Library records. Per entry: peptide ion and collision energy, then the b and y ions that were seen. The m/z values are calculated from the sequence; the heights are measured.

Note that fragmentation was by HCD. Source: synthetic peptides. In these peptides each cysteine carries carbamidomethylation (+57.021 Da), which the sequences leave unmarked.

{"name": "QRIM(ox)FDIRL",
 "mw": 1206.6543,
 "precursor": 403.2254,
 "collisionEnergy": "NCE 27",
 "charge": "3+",
 "peak_list": [[132.102, 60, "y1"], [199.629, 20, "b3 2+"], [273.147, 40, "b4 2+"], [285.167, 130, "b2"], [288.203, 280, "y2"], [398.251, 140, "b3"], [401.287, 999, "y3"], [405.713, 30, "y6 2+"], [516.314, 430, "y4"], [540.305, 80, "y8 2+"], [545.286, 90, "b4"], [663.382, 350, "y5"], [810.418, 40, "y6"]]}

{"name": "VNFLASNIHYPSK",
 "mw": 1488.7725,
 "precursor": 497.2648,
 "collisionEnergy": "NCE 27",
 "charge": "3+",
 "peak_list": [[147.113, 50, "y1"], [214.119, 549, "b2"], [234.145, 20, "y2"], [316.164, 110, "y5 2+"], [331.198, 270, "y3"], [361.187, 130, "b3"], [429.727, 40, "y7 2+"], [473.243, 230, "y8 2+"], [494.261, 170, "y4"], [508.762, 999, "y9 2+"], [565.304, 529, "y10 2+"], [631.320, 130, "y5"], [638.838, 709, "y11 2+"], [695.859, 270, "y12 2+"], [744.404, 40, "y6"], [858.447, 50, "y7"], [859.467, 20, "b8"], [945.479, 120, "y8"], [1016.516, 210, "y9"], [1129.600, 40, "y10"]]}

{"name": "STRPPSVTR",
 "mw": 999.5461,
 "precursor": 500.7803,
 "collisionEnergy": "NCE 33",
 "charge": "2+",
 "peak_list": [[175.119, 320, "y1"], [189.087, 70, "b2"], [276.167, 20, "y2"], [280.164, 20, "y5 2+"], [328.690, 250, "y6 2+"], [345.188, 430, "b3"], [375.235, 10, "y3"], [406.741, 40, "y7 2+"], [457.264, 20, "y8 2+"], [462.267, 20, "y4"], [559.320, 120, "y5"], [626.326, 90, "b6"], [656.373, 999, "y6"], [725.394, 160, "b7"], [826.442, 150, "b8"]]}